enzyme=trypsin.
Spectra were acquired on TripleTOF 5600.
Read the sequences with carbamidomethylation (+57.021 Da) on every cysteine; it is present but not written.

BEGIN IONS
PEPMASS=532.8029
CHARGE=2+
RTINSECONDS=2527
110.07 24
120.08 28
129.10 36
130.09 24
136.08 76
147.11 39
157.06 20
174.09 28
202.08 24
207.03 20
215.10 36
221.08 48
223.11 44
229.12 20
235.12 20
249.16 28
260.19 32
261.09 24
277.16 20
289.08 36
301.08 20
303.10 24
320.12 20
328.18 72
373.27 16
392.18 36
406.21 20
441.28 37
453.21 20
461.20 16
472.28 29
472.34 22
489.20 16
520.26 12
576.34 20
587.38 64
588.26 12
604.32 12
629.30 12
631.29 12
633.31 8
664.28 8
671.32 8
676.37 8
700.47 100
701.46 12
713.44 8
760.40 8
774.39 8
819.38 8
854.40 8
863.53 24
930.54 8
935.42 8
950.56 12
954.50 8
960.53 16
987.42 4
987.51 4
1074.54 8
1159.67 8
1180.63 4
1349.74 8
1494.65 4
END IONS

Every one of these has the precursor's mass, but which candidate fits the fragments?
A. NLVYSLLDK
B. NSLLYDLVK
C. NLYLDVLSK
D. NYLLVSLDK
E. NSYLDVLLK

Selected: E, NSYLDVLLK. b and y ions matched to peaks: 2 for A, 4 for B, 2 for C, 2 for D and 9 for E.

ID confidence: very strong, 99%
Annotated peaks:
700.47,y6
136.08,imm(Y)
587.38,y5
147.11,y1
129.10,y1-H2O
392.18,internal-YLD
260.19,y2
174.09,a2
130.09,y1-NH3
202.08,b2
863.53,y7
472.34,y4
373.27,y3
461.20,b4-NH3
950.56,y8